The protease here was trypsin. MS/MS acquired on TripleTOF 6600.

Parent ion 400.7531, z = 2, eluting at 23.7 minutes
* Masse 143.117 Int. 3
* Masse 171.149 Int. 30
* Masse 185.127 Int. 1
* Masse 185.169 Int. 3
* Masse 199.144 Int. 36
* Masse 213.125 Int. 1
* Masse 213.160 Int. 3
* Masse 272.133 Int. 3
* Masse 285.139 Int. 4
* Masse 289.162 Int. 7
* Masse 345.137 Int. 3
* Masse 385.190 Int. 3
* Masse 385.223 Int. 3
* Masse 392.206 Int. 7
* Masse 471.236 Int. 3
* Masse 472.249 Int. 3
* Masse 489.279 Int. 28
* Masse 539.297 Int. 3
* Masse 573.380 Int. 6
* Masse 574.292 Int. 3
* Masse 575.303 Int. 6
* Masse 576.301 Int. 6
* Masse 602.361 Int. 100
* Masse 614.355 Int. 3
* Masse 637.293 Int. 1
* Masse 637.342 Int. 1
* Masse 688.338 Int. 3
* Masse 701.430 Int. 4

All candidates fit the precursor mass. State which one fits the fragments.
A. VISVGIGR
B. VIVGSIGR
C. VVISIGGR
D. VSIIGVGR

Option C: VVISIGGR.

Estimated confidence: 0.98
Fragment ions: a2 (171.149); b2 (199.144); int VI (213.160); y3-NH3 (272.133); y3 (289.162); y4-NH3 (385.223); y5-NH3 (472.249); y5 (489.279); y6 (602.361); y7 (701.430)